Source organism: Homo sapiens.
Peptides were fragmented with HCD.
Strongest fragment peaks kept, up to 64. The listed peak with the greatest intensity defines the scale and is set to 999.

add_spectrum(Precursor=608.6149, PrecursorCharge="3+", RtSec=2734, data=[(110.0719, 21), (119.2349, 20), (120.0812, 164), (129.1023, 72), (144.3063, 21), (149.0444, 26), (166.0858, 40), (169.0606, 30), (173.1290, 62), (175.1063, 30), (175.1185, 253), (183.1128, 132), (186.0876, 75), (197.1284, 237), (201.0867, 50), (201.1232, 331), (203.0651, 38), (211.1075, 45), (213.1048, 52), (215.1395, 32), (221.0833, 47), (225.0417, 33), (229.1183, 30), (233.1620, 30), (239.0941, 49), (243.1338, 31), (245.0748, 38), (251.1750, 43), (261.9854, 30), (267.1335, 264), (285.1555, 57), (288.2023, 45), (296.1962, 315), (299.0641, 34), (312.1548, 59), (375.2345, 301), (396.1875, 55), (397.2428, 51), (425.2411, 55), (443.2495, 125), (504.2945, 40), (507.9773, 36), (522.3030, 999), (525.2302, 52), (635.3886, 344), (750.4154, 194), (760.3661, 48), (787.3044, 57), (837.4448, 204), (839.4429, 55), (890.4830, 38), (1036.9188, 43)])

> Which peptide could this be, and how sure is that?
EVGQEDEAESDIFSIR, very high, 99%

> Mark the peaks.
* 120.0812 = imm(F)
* 175.1185 = y1
* 186.0876 = internal GQ
* 201.0867 = internal EA
* 201.1232 = a2
* 203.0651 = internal SD
* 211.1075 = b2-H2O
* 229.1183 = b2
* 245.0748 = internal ED
* 285.1555 = internal VGQ
* 288.2023 = y2
* 375.2345 = y3
* 396.1875 = b4-H2O
* 504.2945 = y4-H2O
* 522.3030 = y4
* 525.2302 = b5-H2O
* 635.3886 = y5
* 750.4154 = y6
* 787.3044 = b7
* 837.4448 = y7

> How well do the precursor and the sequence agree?
Calculated m/z: 608.6146; error: +0.4 ppm.

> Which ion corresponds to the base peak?
Peak at m/z 522.3030, assigned y4: the last 4 residues (FSIR), charge 1+.

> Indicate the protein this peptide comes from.
Complement component 1 Q subcomponent-binding protein, mitochondrial (C1QBP, Q07021), residues 192 to 207.